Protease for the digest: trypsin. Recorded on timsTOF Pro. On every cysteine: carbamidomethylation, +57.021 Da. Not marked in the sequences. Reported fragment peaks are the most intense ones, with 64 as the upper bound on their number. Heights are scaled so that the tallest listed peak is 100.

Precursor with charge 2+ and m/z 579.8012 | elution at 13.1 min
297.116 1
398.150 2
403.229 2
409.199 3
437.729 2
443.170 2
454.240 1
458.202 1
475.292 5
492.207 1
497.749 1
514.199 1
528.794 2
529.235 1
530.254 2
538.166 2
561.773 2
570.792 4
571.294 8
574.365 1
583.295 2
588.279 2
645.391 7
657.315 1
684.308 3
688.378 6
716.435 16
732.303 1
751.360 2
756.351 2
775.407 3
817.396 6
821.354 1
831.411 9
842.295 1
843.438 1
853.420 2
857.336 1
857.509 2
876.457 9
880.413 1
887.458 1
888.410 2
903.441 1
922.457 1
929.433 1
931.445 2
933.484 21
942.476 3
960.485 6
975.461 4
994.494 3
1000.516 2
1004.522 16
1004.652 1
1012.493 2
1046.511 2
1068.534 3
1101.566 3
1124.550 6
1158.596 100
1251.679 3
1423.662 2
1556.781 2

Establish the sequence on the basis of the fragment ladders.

Precursor m/z = 579.8012, charge = 2+, neutral mass = 1157.588 Da.

y ladder (C-terminus first), start = water + proton (19.018):
y ion 475.292: +456.274 = unidentified residues
y ion 574.365: +99.073 = V
y ion 645.391: +71.026 = A
y ion 716.435: +71.044 = A
y ion 876.457: +160.022 = C(+57.02)
y ion 933.484: +57.027 = G
y ion 1004.522: +71.038 = A
y ion 1101.566: +97.044 = P
The last y ion falls 57.03 short of MH+, which corresponds to G

b series, N-terminal residue first, counted from a proton (1.007):
b ion 443.170: +442.163 = unidentified residues
b ion 514.199: +71.029 = A
b ion 684.308: +170.109 = possibly A + V, or G + L/I (order not shown)
b ion 1012.493: +328.185 = unidentified residues
The last b ion falls 128.09 short of MH+ minus water, which corresponds to K

Partial sequence: GPAGCAAV<gap 328.185>K.

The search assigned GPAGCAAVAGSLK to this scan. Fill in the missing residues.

328.185 Da is AGSL, whose residues add up to 328.175.
Its calculated mass is 1157.586 Da, and the precursor gives 1157.588.

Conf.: 99%
Peaks accounted for: 443.170 b5; 475.292 y5; 514.199 b6; 570.792 p-18^2; 571.294 p-17^2; 574.365 y6; 645.391 y7; 684.308 b8; 716.435 y8; 876.457 y9; 933.484 y10; 994.494 b12-18; 1004.522 y11; 1012.493 b12; 1101.566 y12; 1158.596 p